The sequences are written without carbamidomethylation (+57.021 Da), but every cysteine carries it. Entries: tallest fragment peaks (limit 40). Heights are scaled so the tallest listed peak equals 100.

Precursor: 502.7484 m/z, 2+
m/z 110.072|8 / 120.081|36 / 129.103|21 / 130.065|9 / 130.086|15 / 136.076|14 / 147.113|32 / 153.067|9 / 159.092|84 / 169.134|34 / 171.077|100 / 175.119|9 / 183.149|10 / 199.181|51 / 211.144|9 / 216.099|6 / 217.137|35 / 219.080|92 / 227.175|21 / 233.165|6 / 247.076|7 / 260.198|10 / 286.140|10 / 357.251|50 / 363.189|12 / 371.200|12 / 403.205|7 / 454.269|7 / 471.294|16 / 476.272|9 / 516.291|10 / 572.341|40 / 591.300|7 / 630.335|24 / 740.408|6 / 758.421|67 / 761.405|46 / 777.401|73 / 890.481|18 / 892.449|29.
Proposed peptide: DMWTNPLK
Estimated confidence: very high, 99%
Not ruled out: none
Elemental formula: C45H69N11O13S | Error: +2.5 ppm | Share of listed intensity explained: 46% | Cleavages seen: 6 of 7 | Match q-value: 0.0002 | Observed mass: 1003.482 Da
Annotated peaks: {"y1-H2O": 129.10, "y1-NH3": 130.09, "y1": 147.11, "imm W": 159.09, "PL-CO internal": 183.15, "PL internal": 211.14, "TN internal": 216.10, "a2": 219.08, "b2": 247.08, "y2": 260.20, "y3": 357.25, "y6-NH3++": 371.20, "y4-NH3": 454.27, "y4": 471.29, "y5": 572.34, "y6-H2O": 740.41, "y6": 758.42}
Probably co-isolated: IMGLDITDK (2+), giving y3 363.19, y4 476.27, y5 591.30, y7 761.41, y8 892.45

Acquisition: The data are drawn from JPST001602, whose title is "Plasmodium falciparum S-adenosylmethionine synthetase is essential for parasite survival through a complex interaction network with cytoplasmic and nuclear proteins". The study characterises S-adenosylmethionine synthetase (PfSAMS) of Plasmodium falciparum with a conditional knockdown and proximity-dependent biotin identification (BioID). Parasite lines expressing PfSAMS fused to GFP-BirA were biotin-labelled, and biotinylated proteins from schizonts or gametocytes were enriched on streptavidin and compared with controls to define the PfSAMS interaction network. Digestion: trypsin. Fragmentation: HCD.